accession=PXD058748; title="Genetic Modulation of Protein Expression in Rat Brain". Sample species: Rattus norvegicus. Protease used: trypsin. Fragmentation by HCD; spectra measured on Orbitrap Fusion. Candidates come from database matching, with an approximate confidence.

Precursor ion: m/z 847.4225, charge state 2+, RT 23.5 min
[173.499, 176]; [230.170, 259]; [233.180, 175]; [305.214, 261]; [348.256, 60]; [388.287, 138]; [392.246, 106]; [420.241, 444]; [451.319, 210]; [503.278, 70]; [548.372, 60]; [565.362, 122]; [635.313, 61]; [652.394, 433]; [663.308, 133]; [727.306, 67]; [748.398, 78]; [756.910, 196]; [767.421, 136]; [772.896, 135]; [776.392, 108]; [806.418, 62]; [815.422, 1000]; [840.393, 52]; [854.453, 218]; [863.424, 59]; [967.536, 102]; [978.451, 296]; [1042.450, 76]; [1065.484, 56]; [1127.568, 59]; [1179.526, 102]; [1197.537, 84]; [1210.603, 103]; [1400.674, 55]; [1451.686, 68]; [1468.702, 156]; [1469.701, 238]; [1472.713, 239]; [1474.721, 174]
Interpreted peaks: 451.319: y1, 565.362: y2, 652.394: y3, 767.421: y4, 854.453: y5, 967.536: y6, 1127.568: y7, 420.241: b1, 727.306: b3, 840.393: b4, 1042.450: b6, 1210.603: y8-CH4SO, 503.278: b2-CH4SO, 663.308: b3-CH4SO, 776.392: b4-CH4SO, 863.424: b5-CH4SO, 978.451: b6-CH4SO, 1065.484: b7-CH4SO, 1179.526: b8-CH4SO, 392.246: a1, 815.422: precursor-CH4SO 2+, 305.214: cleaved tag
Leading candidate: (+304.21)-DM(+15.99)C(+57.02)LSDSNK(+304.21)
Probability: 0.99
Modified residues: a TMTpro tag on the N-terminus, oxidation on M2, carbamidomethylation on C3 and a TMTpro tag on K9; Intensity explained: 64%; Bond coverage: 8 of 8; Protein match: Synaptic vesicle glycoprotein 2A (Sv2a, Q02563); Location: 196-204; Order not shown by the fragments: none